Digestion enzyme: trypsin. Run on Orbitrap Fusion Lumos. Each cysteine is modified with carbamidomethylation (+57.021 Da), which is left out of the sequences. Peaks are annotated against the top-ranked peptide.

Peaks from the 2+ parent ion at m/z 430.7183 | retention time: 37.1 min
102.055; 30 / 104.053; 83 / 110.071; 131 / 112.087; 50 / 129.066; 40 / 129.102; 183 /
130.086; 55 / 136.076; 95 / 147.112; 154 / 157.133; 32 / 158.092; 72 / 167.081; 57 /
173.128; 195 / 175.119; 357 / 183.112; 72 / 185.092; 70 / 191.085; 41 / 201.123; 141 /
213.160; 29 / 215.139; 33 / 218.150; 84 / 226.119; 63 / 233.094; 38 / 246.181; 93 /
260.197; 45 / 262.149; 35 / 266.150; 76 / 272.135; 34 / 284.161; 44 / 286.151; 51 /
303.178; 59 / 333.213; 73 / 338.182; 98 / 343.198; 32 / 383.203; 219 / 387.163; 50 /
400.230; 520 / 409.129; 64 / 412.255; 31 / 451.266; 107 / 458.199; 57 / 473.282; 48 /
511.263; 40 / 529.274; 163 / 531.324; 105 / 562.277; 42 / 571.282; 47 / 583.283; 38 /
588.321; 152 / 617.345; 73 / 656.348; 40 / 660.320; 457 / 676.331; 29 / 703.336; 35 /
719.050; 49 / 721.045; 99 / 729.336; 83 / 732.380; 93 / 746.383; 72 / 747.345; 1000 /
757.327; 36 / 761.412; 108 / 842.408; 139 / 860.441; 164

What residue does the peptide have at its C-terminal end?
Arginine [R].

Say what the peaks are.
imm E: 102.055
imm M: 104.053
imm R-NH3: 112.087
y1-NH3: 158.092
a2: 173.128
y1: 175.119
b2-H2O: 183.112
b2: 201.123
int PQ: 226.119
y2-NH3: 286.151
y2: 303.178
y3-NH3: 383.203
y3: 400.230
y4-H2O: 511.263
y4: 529.274
y5: 660.320
y6-H2O: 729.336
y6: 747.345

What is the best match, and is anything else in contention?
ISMEPQR, probability 0.99

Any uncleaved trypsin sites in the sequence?
Count: 0.

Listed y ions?
y1, y2, y3, y4, y5 and y6.

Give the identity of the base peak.
Ion: y6. m/z: 747.345. Corresponds to the last 6 residues (SMEPQR), charge 1+.

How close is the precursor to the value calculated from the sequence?
Compared with the calculated m/z (430.7184), the error amounts to -0.2 ppm.